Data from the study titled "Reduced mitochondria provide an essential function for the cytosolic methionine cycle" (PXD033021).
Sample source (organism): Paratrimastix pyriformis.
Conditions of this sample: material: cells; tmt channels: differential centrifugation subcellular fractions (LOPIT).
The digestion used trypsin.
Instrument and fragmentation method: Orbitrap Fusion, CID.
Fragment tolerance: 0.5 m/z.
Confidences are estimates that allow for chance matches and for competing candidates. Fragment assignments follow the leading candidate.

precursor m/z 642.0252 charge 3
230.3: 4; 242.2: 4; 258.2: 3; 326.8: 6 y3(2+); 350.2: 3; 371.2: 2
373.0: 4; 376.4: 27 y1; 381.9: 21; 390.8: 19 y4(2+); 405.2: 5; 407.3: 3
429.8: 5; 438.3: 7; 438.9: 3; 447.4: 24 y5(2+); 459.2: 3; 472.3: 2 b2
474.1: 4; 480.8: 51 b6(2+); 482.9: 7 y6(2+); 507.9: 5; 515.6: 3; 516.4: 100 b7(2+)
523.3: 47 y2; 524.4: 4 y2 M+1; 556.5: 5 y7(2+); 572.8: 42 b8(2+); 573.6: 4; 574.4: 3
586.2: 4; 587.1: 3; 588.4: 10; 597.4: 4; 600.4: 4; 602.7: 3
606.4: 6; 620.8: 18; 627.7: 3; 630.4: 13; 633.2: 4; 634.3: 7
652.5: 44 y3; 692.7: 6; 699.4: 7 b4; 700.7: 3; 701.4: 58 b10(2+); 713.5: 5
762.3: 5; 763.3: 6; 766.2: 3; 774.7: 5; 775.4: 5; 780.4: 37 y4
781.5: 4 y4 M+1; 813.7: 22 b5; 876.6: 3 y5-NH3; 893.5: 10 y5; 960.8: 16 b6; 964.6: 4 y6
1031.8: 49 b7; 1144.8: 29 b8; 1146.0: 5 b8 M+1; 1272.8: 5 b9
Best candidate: [TMT6plex]-LENINFALQEM[Oxidation]K[TMT6plex]
Confidence in the match: 99%
Chemical formula: C80[13C]8H144N18[15N]2O25S; Matched intensity: 76%; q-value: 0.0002; From protein: Alpha-actinin A (PAPYR_10900, A0ABQ8U4V7); Taxon: Paratrimastix pyriformis; Observed mass: 1923.054 Da; Order not shown by the fragments: L1-E2, N3-I4